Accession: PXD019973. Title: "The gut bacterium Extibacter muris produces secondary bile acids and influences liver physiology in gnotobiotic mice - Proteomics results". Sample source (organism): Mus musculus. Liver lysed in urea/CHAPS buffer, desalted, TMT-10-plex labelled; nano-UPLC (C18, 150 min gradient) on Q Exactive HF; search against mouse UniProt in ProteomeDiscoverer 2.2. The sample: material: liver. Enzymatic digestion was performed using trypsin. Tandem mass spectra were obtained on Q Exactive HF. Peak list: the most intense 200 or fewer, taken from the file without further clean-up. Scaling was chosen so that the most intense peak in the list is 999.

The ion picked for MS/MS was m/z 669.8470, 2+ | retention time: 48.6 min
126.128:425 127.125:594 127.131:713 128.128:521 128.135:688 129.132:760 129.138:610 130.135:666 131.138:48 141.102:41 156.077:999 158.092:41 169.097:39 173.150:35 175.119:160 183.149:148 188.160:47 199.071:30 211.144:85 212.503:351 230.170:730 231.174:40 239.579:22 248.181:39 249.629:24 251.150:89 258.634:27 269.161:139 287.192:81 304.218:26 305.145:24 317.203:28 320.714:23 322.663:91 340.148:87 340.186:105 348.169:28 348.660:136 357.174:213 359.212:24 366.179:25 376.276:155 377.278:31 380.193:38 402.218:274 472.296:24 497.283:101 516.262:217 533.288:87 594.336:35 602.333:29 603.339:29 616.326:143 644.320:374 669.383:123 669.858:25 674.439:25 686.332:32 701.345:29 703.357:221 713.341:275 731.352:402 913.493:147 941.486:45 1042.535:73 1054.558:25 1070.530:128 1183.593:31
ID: [TMT6plex]-GDNQSPIELH
Certainty: 99%
PTMs: a TMT 6/10/11-plex tag on the N-terminus; Formula: C54[13C]4H92N15[15N]O20; Calculated monoisotopic mass: 1337.6778 Da; Mass error: +1.2 ppm; Cleavages seen: 8 of 9; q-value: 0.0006; Taxon: Mus musculus; Specificity: one end was not made by the enzyme; Stretches of unproven order: P6-I7
Annotated peaks:
126.128: reporter
127.125: reporter
127.131: reporter
128.128: reporter
128.135: reporter
129.132: reporter
129.138: reporter
130.135: reporter
131.138: reporter
156.077: y1
183.149: int. PI-CO
211.144: int. PI
230.170: tag ion
231.174: tag ion iso1
251.150: y2-H2O
269.161: y2
287.192: b1
340.186: int. PIE
380.193: y3-H2O
402.218: b2
516.262: b3
616.326: a4
644.320: b4
703.357: a5
713.341: b5-H2O
731.352: b5
913.493: a7
941.486: b7
1042.535: a8
1070.530: b8